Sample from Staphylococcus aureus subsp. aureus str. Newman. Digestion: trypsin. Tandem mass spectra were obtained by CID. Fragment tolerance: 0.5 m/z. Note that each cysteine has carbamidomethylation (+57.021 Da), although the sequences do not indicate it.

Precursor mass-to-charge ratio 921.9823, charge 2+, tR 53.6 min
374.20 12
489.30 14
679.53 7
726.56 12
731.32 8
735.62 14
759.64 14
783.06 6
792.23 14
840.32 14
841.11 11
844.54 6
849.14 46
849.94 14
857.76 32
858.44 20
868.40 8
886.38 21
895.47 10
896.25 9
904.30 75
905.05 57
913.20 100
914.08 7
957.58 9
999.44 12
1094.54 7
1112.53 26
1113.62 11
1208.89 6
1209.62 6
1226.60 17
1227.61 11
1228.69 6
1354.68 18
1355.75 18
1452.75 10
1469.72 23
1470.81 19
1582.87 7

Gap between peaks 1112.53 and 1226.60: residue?
The residue matching the gap of 114.07 is asparagine (N), residue mass 114.04.

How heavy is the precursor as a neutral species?
First m/z − 1.00728, then × 2: 1841.950 Da.

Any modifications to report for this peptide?
No, there is none to report.

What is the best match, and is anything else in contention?
ELNEERDILNKDLNK [99%]

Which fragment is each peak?
y3 (374.20), y4 (489.30), y11^2 (679.53), y6 (731.32), b13-H2O^2 (783.06), y7 (844.54), b14^2 (849.14), y14^2 (857.76), b7-H2O (868.40), b7 (886.38), parent-H2O^2 (913.20), y8 (957.58), b8 (999.44), b9-H2O (1094.54), b9 (1112.53), b9 M+1 (1113.62), b10-NH3 (1209.62), b10 (1226.60), b10 M+1 (1227.61), b11 (1354.68), b11 M+1 (1355.75), b12-NH3 (1452.75), b12 (1469.72), b12 M+1 (1470.81)

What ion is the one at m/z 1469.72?
Identity of m/z 1469.72: b12 - the first 12 residues (ELNEERDILNKD), charge 1+.

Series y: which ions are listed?
y3, y4, y6, y7, y8, y11 and y14.

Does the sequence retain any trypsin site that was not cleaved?
Number missed: 2, directly after R6 and K11.

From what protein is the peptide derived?
Aminoacyltransferase FemA (femA, P0A0A5), residues 251 to 265; the same sequence is also encoded elsewhere (other genes: 3).